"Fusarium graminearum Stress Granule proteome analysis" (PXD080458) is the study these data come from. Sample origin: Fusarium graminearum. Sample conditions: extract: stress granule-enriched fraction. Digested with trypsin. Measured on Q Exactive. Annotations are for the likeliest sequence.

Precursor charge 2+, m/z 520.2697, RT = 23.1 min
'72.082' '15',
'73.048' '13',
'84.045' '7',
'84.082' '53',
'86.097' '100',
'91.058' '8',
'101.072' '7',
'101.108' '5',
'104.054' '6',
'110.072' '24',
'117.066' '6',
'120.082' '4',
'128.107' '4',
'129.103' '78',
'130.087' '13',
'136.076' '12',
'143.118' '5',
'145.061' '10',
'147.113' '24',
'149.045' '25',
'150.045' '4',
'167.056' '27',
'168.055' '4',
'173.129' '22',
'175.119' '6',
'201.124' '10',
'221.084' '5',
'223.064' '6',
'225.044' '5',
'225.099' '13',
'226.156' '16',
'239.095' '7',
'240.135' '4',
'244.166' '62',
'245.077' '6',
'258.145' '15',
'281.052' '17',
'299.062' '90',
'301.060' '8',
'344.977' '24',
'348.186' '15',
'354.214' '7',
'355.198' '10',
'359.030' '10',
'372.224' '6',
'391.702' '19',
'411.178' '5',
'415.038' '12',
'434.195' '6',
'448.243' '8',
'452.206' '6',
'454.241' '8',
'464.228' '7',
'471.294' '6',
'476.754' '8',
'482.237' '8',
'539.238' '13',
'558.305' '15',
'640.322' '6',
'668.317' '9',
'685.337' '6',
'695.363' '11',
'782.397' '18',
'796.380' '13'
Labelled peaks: y1 +K (147.113) | y2 +P (244.166) | y3 +Q (372.224) | y4 +W (558.305) | y5 +H (695.363) | y5++ (348.186) | y6 +S (782.397) | y6++ (391.702) | y7++ +L (448.243) | y8++ +G (476.754) | b2 +SG (145.061) | b3 +L (258.145) | b5 +SH (482.237) | b6 +W (668.317) | b7 +Q (796.380) | y1-H2O (129.103) | y1-NH3 (130.087) | y2-H2O (226.156) | y3-H2O (354.214) | y3-NH3 (355.198) | b3-H2O (240.135) | b5-H2O (464.228) | a2 (117.066) | a5 (454.241) | a6 (640.322) | internal LS-CO (173.129) | internal LS (201.124) | internal SH (225.099) | internal SHW (411.178) | internal HWQ (452.206) | internal SHWQ (539.238) | immonium Q-NH3 (84.045) | immonium K-NH3 (84.082) | immonium L/I (86.097) | immonium Q (101.072) | immonium K (101.108) | immonium H (110.072)
Call: SGLSHWQPK
Match probability: 99%
Neutral mass: 1038.525 Da
Order not shown by the fragments: none